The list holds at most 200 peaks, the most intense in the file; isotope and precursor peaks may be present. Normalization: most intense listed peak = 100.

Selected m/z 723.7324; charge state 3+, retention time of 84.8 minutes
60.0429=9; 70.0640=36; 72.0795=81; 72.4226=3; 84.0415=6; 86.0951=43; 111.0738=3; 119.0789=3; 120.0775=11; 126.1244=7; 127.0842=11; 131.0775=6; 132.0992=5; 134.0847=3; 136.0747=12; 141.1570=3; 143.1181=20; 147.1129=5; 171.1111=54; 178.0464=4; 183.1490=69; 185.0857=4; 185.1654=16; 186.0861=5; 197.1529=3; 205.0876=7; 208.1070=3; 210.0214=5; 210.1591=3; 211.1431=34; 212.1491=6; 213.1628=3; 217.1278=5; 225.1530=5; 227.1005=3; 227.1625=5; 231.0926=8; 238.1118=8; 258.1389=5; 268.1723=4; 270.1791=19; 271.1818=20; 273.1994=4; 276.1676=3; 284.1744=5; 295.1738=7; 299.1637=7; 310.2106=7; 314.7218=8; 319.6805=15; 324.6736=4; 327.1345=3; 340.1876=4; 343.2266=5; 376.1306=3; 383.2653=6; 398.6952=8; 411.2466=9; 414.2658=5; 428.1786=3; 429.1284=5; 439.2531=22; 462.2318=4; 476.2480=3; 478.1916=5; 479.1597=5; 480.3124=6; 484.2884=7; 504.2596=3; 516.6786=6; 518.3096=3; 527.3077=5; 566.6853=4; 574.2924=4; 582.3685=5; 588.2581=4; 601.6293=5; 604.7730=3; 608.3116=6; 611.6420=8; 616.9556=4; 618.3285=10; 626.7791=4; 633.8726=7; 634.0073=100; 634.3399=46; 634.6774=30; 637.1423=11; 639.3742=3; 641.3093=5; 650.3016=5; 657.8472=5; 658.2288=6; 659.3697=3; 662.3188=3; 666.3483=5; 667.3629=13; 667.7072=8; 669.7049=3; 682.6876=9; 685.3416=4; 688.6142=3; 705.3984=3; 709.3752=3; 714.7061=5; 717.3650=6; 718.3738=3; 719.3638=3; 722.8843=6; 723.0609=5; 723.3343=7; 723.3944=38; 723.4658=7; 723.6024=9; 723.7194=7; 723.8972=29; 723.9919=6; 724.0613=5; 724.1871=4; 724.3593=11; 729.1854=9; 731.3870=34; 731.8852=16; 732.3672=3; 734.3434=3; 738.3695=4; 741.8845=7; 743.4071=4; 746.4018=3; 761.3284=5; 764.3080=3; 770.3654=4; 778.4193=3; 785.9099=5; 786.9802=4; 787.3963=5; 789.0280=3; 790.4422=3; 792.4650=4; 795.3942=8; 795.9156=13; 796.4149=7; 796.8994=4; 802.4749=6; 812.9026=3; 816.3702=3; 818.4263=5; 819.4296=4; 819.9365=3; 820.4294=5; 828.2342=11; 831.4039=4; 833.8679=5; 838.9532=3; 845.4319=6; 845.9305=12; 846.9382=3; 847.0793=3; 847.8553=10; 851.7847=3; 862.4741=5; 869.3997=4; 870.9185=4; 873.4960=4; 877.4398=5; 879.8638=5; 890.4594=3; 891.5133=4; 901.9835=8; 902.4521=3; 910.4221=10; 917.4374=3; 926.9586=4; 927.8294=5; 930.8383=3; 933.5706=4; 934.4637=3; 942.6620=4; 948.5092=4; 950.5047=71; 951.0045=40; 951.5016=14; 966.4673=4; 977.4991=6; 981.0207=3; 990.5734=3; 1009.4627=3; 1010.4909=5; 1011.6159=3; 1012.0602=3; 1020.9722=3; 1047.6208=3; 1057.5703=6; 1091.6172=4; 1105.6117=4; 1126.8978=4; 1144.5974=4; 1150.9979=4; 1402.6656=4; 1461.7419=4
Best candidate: GLVPIVEPEILVDGPHDIEK [confident, 99%]
Calculated monoisotopic mass: 2168.1729 Da
Error: +1.1 ppm
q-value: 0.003
Assignments:
147.1129  y(1)
504.2596  y(4)
641.3093  y(5)
738.3695  y(6)
795.3942  y(7)
910.4221  y(8)
618.3285  y(11) 2+
1461.7419  y(13)
731.3870  y(13) 2+
795.9156  y(14) 2+
845.4319  y(15) 2+
901.9835  y(16) 2+
950.5047  y(17) 2+
634.0073  y(17) 3+
171.1111  b(2)
270.1791  b(3)
480.3124  b(5)
1047.6208  b(10)
258.1389  y(2)-H2O
787.3963  y(14)-NH3 2+
143.1181  a(2)
310.2106  internal LVP
340.1876  internal PEI
439.2531  internal PIVE
667.3629  internal PEILVD
70.0640  imm P
72.0795  imm V
86.0951  imm L/I
634.3399  y(17) 3+ M+1
634.6774  y(17) 3+ M+2
731.8852  y(13) 2+ M+1
796.4149  y(14) 2+ M+1
951.0045  y(17) 2+ M+1
951.5016  y(17) 2+ M+2

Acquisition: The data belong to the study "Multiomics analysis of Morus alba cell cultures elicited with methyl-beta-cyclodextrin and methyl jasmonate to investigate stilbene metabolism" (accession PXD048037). The sample comes from Morus alba. The sample: material: suspension culture cells; extract: total protein, phenol extraction, tryptic digest. The peptides come from proteins digested with trypsin. Fragmentation: CID; instrument: 6550 iFunnel Q-TOF LC/MS.